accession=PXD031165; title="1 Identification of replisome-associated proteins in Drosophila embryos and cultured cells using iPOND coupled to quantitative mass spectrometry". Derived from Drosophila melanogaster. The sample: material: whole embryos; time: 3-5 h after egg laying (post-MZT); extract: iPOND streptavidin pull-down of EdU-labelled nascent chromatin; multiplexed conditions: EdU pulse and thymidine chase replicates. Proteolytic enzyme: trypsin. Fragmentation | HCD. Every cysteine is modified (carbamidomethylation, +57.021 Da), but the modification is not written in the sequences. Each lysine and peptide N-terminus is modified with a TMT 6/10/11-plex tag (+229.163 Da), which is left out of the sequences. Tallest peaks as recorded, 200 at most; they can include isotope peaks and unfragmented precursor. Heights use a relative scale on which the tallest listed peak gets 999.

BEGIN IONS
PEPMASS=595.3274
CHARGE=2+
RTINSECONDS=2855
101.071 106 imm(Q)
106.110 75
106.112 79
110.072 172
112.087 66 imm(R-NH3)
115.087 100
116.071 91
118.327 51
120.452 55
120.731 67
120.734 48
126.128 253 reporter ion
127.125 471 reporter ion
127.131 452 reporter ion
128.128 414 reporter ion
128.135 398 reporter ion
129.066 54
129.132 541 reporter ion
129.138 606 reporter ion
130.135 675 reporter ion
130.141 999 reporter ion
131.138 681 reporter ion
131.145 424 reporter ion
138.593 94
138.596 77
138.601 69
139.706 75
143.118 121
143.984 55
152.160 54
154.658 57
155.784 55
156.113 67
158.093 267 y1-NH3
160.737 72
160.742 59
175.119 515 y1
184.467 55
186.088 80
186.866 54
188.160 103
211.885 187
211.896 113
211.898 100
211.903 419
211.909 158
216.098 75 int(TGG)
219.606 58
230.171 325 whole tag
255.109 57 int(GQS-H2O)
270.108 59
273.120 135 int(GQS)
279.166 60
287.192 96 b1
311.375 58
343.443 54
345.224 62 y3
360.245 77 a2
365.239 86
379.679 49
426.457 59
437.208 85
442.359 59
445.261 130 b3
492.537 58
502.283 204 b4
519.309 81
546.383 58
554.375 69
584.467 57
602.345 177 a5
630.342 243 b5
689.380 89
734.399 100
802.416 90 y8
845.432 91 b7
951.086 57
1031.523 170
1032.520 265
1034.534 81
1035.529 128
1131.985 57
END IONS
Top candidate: GTGGQSQGLR
Estimated confidence: 99%
Modified residues: only the fixed ones
Monoisotopic mass: 1188.6414 Da
Precursor mass error: -1.0 ppm
Intensity explained: 64%
Backbone bonds with an ion: 7 of 9
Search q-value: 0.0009
Protein match: Anillin (scra, Q9V4P1)
Residues the ladder does not order: S6-Q7, G8-L9